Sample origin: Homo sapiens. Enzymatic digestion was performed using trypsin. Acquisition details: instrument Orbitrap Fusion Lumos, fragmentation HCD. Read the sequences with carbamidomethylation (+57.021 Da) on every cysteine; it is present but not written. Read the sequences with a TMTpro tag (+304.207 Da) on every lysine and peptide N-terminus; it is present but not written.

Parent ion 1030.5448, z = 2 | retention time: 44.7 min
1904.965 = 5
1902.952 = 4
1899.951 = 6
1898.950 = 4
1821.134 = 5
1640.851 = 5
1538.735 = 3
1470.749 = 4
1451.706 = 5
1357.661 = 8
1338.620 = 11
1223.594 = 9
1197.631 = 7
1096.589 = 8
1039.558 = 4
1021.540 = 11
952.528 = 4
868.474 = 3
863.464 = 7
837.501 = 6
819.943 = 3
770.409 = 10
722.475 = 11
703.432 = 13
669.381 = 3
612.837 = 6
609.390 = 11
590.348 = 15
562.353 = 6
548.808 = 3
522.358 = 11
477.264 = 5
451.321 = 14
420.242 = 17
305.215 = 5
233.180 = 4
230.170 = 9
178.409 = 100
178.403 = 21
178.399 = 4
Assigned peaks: whole tag (305.215); b1 (420.242); y1 (451.321); b2 (477.264); y2 (522.358); a3 (562.353); b3 (590.348); y3 (609.390); b4 (703.432); y4 (722.475); y5 (837.501); b5 (863.464); y6 (952.528); b7 (1021.540); y7 (1039.558); y8 (1096.589); y9 (1197.631); b9 (1223.594); b10 (1338.620); y10 (1357.661); b11 (1451.706); y11 (1470.749); b12 (1538.735); y13 (1640.851)
Possible sequences: {"DGLLCTGSDDLSAK": 0.99}
Molecular formula: C74[13C]14H148N18[15N]4O31S
Calculated mass: 2059.0753 Da
Error: -0.1 ppm
Intensity explained: 52%
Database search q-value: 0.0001
Source protein: F-box/WD repeat-containing protein 2 (FBXW2, Q9UKT8)
Residues: 158-171
Taxon: Homo sapiens
Precursor neutral mass: 2059.075 Da